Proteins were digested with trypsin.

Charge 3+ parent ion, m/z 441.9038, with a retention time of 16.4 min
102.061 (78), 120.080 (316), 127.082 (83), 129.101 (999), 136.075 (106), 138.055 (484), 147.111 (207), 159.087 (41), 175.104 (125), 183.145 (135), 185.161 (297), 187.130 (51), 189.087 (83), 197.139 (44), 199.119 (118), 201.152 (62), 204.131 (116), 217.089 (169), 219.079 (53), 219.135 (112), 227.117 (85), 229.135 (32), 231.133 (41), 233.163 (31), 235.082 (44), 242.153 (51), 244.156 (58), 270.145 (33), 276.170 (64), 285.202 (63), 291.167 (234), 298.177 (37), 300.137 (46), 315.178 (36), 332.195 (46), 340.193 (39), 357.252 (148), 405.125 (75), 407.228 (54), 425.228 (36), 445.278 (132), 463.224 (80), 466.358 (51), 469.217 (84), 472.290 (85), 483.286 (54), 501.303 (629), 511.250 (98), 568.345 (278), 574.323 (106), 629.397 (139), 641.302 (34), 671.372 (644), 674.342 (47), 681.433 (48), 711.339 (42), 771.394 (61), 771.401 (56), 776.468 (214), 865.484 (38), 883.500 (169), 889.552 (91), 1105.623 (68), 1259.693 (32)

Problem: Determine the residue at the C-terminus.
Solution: Lysine, i.e. K.

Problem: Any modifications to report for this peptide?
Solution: Yes. Modification entry: oxidation on M2.

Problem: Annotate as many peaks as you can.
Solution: {"147.111": "y(1)", "204.131": "y(2)", "291.167": "y(3)", "501.303": "y(5)", "629.397": "y(6)", "776.468": "y(7)", "889.552": "y(8)", "445.278": "y(8)(2+)", "1105.623": "y(10)", "219.079": "b(2)", "129.101": "y(1)-18", "483.286": "y(5)-18", "242.153": "y(5)-18(2+)", "298.177": "int. PIS", "120.080": "imm F"}

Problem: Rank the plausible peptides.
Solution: AM(ox)SEIFKPISGK
Certainty: secure
Next best: n/a

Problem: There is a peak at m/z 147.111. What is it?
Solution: You are looking at y(1) at m/z 147.111, which corresponds to the last residue (K), charge 1+.